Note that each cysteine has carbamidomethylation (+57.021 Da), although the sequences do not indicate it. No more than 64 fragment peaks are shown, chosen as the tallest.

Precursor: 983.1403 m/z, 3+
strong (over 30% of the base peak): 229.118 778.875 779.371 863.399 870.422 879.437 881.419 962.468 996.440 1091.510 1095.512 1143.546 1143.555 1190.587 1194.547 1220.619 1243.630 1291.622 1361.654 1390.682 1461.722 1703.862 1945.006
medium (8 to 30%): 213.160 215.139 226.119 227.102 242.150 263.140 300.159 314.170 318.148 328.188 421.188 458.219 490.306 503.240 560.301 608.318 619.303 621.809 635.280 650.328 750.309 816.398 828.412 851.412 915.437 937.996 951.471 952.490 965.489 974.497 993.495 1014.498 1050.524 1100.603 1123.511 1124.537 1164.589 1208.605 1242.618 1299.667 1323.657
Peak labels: 318.148: y5^2, 328.188: internal EVV, 421.188: y3, 458.219: b8^2, 503.240: b4, 621.809: b11^2, 635.280: y5, 650.328: b12^2, 750.309: y6, 778.875: b14^2, 779.371: b14^2 isotope, 828.412: b15^2, 863.399: y7, 870.422: b16-17^2, 915.437: b8, 962.468: y8, 1014.498: b9, 1091.510: y9, 1143.546: b10, 1190.587: y10, 1242.618: b11, 1243.630: b11 isotope, 1291.622: y11, 1390.682: y12
Peptide matches: {"HIDHPSEVVEVGQEVTVEVLDVDMDR at M+1": "moderate, 75%", "HIDHPSEVVEVGQ[+0.9840]EVTVEVLDVDMDR": "very low, 15%"}
The extra dalton could be deamidation or an isotope peak.
Taxon: Streptomyces rimosus

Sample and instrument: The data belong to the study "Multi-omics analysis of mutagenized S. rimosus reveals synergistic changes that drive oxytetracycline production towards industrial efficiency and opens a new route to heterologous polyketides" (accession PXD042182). organism=Streptomyces rimosus subsp. rimosus. Sample details: material: cells. Enzyme used for proteolysis: trypsin. Analysis was carried out on Q Exactive HF. Peaks come from MaxQuant's processed lists, in which most multiply charged fragments are given as 1+.